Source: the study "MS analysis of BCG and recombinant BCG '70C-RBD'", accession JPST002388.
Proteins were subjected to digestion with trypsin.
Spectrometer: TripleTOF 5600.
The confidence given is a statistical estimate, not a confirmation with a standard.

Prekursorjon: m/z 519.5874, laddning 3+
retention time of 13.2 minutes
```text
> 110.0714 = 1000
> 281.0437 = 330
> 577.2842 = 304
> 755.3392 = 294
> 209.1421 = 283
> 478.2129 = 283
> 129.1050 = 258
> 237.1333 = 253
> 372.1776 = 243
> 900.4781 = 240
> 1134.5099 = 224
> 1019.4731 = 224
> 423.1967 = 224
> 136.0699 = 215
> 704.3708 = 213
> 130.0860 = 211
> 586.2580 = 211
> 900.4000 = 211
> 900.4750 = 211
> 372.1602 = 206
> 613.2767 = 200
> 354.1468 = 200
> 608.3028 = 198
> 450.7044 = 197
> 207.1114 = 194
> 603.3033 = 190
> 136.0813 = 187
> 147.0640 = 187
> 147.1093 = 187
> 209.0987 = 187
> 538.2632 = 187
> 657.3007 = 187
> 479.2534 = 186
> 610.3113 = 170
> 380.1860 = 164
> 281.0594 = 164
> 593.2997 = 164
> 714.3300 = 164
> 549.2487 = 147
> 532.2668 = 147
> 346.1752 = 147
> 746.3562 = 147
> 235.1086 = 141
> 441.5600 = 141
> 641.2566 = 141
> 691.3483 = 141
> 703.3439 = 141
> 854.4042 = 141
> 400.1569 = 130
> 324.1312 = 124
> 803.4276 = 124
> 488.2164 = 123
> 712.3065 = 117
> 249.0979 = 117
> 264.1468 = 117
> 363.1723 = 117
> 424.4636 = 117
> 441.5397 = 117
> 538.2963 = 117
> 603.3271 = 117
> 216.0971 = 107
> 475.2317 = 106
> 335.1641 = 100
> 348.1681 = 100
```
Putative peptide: YAHVDAPGHADYIK
Chance of being right: 99%
Lower-ranked matches: none in contention
Calculated mass: 1555.7419 Da
Share of listed intensity explained: 40%
Bonds covered: 9 of 13
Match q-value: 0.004
Fragment assignments:
```text
> 110.0714 = 1000 imm H
> 281.0437 = 330 none
> 577.2842 = 304 none
> 755.3392 = 294 none
> 209.1421 = 283 none
> 478.2129 = 283 internal PGHAD
> 129.1050 = 258 y1-H2O
> 237.1333 = 253 none
> 372.1776 = 243 none
> 900.4781 = 240 none
> 1134.5099 = 224 b11
> 1019.4731 = 224 b10
> 423.1967 = 224 internal AHVD
> 136.0699 = 215 none
> 704.3708 = 213 none
> 130.0860 = 211 y1-NH3
> 586.2580 = 211 b5
> 900.4000 = 211 none
> 900.4750 = 211 y8
> 372.1602 = 206 b3
> 613.2767 = 200 none
> 354.1468 = 200 b3-H2O
> 608.3028 = 198 none
> 450.7044 = 197 none
> 207.1114 = 194 a2
> 603.3033 = 190 none
> 136.0813 = 187 none
> 147.0640 = 187 none
> 147.1093 = 187 y1
> 209.0987 = 187 none
> 538.2632 = 187 none
> 657.3007 = 187 b6
> 479.2534 = 186 none
> 610.3113 = 170 none
> 380.1860 = 164 none
> 281.0594 = 164 none
> 593.2997 = 164 y11++
> 714.3300 = 164 none
> 549.2487 = 147 none
> 532.2668 = 147 none
> 346.1752 = 147 none
> 746.3562 = 147 y6
> 235.1086 = 141 b2
> 441.5600 = 141 y12+++
> 641.2566 = 141 none
> 691.3483 = 141 none
> 703.3439 = 141 none
> 854.4042 = 141 none
> 400.1569 = 130 none
> 324.1312 = 124 internal HAD
> 803.4276 = 124 y7
> 488.2164 = 123 none
> 712.3065 = 117 none
> 249.0979 = 117 none
> 264.1468 = 117 none
> 363.1723 = 117 internal APGH
> 424.4636 = 117 none
> 441.5397 = 117 none
> 538.2963 = 117 y4
> 603.3271 = 117 none
> 216.0971 = 107 none
> 475.2317 = 106 none
> 335.1641 = 100 none
> 348.1681 = 100 none
```